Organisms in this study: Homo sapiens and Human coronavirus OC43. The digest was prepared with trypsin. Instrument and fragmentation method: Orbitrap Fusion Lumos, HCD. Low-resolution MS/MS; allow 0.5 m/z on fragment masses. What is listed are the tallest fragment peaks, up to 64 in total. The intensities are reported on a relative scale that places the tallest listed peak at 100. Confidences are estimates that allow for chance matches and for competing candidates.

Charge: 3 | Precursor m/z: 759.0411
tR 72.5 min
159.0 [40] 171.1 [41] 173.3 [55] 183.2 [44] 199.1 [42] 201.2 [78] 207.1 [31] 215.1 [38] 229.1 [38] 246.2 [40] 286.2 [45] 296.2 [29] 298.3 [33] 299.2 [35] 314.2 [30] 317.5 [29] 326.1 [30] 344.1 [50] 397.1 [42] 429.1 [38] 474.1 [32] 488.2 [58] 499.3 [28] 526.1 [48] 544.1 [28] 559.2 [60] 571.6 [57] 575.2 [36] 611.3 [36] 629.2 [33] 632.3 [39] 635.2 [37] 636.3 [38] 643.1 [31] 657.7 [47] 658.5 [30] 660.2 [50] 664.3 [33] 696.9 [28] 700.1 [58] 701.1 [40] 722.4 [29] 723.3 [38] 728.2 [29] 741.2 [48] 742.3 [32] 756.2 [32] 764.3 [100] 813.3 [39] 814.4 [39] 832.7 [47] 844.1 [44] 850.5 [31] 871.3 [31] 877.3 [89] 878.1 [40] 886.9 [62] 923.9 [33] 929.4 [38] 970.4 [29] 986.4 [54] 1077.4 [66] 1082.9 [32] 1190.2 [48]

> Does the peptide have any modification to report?
Yes, specifically oxidation on M16.

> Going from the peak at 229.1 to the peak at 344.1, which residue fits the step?
Difference 115.0, in line with aspartate (D) (residue mass 115.0).

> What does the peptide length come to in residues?
It contains 21 residues.

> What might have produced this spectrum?
1. EVDVEGLDEVLSLLEM[Oxidation]GNAAR (99%)

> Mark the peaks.
b(2) 229.1 | y(2) 246.2 | b(3) 344.1 | y(5) 488.2 | a(5) 544.1 | b(6) 629.2 | y(6) 635.2 | b(12)^2 643.1 | b(14)^2 756.2 | y(7) 764.3 | y(8) 877.3 | y(8) iso1 878.1 | b(9) 986.4 | y(10) 1077.4

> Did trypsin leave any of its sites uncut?
No.

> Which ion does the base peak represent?
m/z 764.3 is labelled y(7), which refers to the last 7 residues (EMGNAAR), charge 1+.

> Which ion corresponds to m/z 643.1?
Ion: b(12)^2. m/z: 643.1. Corresponds to the first 12 residues (EVDVEGLDEVLS), charge 2+.

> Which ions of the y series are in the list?
y2, y5, y6, y7, y8 and y10.